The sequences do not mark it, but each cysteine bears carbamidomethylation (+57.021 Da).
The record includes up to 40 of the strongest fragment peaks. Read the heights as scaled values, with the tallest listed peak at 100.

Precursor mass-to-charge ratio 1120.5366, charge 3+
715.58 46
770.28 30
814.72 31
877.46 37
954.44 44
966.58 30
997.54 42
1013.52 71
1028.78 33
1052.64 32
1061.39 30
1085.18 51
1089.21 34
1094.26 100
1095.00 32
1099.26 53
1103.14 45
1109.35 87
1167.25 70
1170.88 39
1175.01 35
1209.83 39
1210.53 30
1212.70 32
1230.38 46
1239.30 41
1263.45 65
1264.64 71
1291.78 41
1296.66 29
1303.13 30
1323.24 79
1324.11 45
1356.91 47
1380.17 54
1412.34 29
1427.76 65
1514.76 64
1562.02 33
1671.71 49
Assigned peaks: 715.58 y(6); 1013.52 y(9); 1296.66 y(12); 1103.14 y(20)++; 1167.25 y(21)++; 770.28 b(7); 1061.39 b(19)++; 1209.83 b(22)++; 1323.24 b(24)++
Peptide matches: {"AIVEENNWAQM[Oxidation]SDTSELEGIIAQVIEDNPK": "high"}
Mods: oxidation on M11; Formula: C143H227N37O54S; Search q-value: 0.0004; Protein match: Aspartyl/glutamyl-tRNA(Asn/Gln) amidotransferase subunit B (gatB, A0AAC9QV56); Position in protein: 403-432; Taxon: Eubacterium limosum

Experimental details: Biological source: Eubacterium limosum. Sample details: strain: ATCC 8486; material: cells; medium: defined medium with 50 mM proline betaine; treatment: growth substrate proline betaine. Digestion protease: trypsin. Which instrument? Orbitrap Fusion. Fragment tolerance: 0.5 m/z.